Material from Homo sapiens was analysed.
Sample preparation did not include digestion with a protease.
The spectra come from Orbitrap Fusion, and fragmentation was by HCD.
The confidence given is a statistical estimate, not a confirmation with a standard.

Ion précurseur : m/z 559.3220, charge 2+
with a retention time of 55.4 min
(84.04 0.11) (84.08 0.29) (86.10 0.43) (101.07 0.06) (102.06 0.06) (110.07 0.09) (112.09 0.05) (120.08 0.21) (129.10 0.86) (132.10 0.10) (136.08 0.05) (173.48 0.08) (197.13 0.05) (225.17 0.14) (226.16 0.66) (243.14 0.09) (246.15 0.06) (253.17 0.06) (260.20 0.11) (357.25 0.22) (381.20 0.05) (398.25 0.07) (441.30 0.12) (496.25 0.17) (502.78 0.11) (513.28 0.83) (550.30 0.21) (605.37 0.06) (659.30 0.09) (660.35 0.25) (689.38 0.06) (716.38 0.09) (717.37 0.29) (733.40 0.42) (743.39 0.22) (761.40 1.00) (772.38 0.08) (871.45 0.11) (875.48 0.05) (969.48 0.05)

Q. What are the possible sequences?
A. RIQDFTPKL 99%

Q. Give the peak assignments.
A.
b6: 761.40
b4: 513.28
internal-PK: 226.16
Imm-L/I: 86.10
a6: 733.40
Imm-K-NH3: 84.08
b5: 660.35
y3: 357.25
b6-H2O: 743.39
Imm-F: 120.08
b4-NH3: 496.25
y2: 260.20
Imm-Q-NH3: 84.04
y1: 132.10
b3: 398.25
y5: 605.37
Imm-Q: 101.07
b2-NH3: 253.17
Imm-R-NH3: 112.09
b6^2+: 381.20

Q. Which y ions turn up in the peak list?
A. y1, y2, y3 and y5.

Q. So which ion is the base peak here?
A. The signal at m/z 761.40 corresponds to b6, namely the first 6 residues (RIQDFT), charge 1+.

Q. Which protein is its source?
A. FHF complex subunit HOOK interacting protein 2A (FHIP2A, Q5W0V3), residues 707 to 715.

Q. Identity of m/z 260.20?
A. At m/z 260.20 the ion is y2, which denotes the last 2 residues (KL), charge 1+.